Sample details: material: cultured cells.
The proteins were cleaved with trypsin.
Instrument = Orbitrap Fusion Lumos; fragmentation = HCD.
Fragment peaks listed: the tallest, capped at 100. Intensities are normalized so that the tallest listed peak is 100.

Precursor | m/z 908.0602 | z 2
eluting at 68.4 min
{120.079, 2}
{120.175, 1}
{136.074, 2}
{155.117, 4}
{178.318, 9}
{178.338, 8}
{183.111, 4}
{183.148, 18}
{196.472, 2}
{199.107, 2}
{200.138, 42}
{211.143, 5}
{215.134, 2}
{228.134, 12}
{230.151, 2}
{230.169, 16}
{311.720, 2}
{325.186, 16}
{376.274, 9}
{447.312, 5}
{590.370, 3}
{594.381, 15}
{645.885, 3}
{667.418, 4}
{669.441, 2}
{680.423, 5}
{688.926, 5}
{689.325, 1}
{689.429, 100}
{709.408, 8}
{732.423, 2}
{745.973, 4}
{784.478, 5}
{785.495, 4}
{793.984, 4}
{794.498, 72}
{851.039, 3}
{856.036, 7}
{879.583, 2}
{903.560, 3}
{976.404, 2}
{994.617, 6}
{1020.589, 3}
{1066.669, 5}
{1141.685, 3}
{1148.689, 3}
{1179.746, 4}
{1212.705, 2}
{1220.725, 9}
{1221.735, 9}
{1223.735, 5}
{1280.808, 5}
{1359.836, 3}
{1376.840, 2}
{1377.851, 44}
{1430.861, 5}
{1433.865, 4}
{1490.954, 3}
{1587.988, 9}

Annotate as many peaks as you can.
m/z 376.274: y1 +K[TMT6plex]
m/z 447.312: y2 +A
m/z 594.381: y3 +F
m/z 709.408: y4 +D
m/z 1066.669: y5 +K[TMT6plex]
m/z 1179.746: y6 +L
m/z 590.370: y6^2
m/z 1280.808: y7 +T
m/z 1377.851: y8 +P
m/z 689.429: y8^2
m/z 1490.954: y9 +I
m/z 745.973: y9^2
m/z 1587.988: y10 +P
m/z 794.498: y10^2
m/z 851.039: y11^2 +I
m/z 228.134: b2 +NI
m/z 325.186: b3 +P
m/z 1221.735: b9
m/z 1359.836: y8-H2O
m/z 680.423: y8-H2O^2
m/z 785.495: y10-H2O^2
m/z 732.423: b7-NH3
m/z 200.138: a2
m/z 183.148: int(IP-CO)
m/z 199.107: int(PT)
m/z 211.143: int(IP)
m/z 784.478: int(PTLK[TMT6plex]D)
m/z 879.583: int(PIPTLK[TMT6plex])
m/z 120.079: immonium F
m/z 230.169: cleaved tag

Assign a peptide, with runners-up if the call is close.
NIPIPTLK[TMT6plex]DFAK[TMT6plex] (confident, 99%)

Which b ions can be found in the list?
b2, b3 and b9.

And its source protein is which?
Tropomodulin-3 (TMOD3, Q9NYL9), residues 210 to 221.